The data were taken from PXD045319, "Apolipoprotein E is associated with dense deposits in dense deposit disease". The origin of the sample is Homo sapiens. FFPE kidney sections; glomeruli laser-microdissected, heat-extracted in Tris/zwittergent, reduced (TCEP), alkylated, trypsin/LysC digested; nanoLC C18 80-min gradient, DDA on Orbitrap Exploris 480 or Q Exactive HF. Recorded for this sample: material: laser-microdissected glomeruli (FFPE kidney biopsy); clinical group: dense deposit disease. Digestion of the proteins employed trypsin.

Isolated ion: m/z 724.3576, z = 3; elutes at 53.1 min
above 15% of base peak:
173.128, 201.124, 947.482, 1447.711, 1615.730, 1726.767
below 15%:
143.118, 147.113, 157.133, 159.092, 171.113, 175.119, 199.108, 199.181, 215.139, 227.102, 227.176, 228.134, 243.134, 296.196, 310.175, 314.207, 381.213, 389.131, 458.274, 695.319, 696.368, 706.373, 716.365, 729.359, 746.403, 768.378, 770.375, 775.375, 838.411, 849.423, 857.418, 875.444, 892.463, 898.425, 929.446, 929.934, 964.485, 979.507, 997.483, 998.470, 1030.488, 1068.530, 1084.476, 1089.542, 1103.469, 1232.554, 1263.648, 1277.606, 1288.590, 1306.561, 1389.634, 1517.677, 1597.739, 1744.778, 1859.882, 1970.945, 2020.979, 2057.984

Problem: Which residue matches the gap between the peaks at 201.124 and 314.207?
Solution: Taking the difference yields 113.083, in agreement with leucine or isoleucine (L/I), residue mass 113.084.

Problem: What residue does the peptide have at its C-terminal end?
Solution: Lysine (K).

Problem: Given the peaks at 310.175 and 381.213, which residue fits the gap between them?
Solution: The difference is 71.038, which corresponds to alanine (A), residue mass 71.037.

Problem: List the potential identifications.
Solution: ISILEPETGKDMSPYEAYK
Assignment confidence: 99%

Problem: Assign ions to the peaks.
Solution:
y14	1615.730
b2	201.124
a2	173.128
y15-H2O	1726.767
y1	147.113
y7	857.418
y15	1744.778
y6	770.375
y9	1103.469
b3-H2O	296.196
y12	1389.634
y11	1288.590
int(LE-CO)	215.139
int(LE)	243.134
int(IL-CO)	199.181
y18	2057.984
int(IL)	227.176
y14-H2O	1597.739
b3	314.207
y2	310.175
y3	381.213
y16^2	929.446
int(EP)	227.102
y17	1970.945
y12^2	695.319
int(EP-CO)	199.108